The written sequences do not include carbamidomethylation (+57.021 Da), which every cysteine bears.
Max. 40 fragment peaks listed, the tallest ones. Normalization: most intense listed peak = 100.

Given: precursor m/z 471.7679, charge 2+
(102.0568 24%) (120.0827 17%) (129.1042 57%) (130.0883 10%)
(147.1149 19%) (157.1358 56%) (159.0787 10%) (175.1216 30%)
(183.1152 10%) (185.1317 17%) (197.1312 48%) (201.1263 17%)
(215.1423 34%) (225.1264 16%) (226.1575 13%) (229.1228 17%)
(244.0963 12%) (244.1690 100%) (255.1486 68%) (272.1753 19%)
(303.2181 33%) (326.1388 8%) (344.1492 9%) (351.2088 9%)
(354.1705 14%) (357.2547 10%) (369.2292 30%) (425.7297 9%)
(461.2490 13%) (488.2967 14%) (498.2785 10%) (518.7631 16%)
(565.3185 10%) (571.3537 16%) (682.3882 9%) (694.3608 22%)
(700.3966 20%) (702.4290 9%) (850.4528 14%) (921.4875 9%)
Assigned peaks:
  147.1149 y1 +K
  244.1690 y2 +P
  357.2547 y3 +I
  571.3537 y5 +VD
  700.3966 y6 +E
  129.1042 y1-H2O
  130.0883 y1-NH3
  226.1575 y2-H2O
  682.3882 y6-H2O
  225.1264 b2-H2O
  354.1705 b3-H2O
  102.0568 a1
  215.1423 a2
  326.1388 internal EVD-H2O
  344.1492 internal EVD
Candidates, best first:
- ELEVDIPK	near certain
Modified residues: none; Calculated mass: 941.5070 Da; Cleavages seen: 5 of 7; Taxon: Carnobacterium divergens; Measured neutral mass: 941.521 Da; Residues the ladder does not order: E1-L2, V4-D5

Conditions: Sample conditions: material: bacterial cells; medium: meat simulation medium; time: exponential growth phase. Protein digestion was performed with trypsin. Acquired on Q Exactive HF-X with HCD.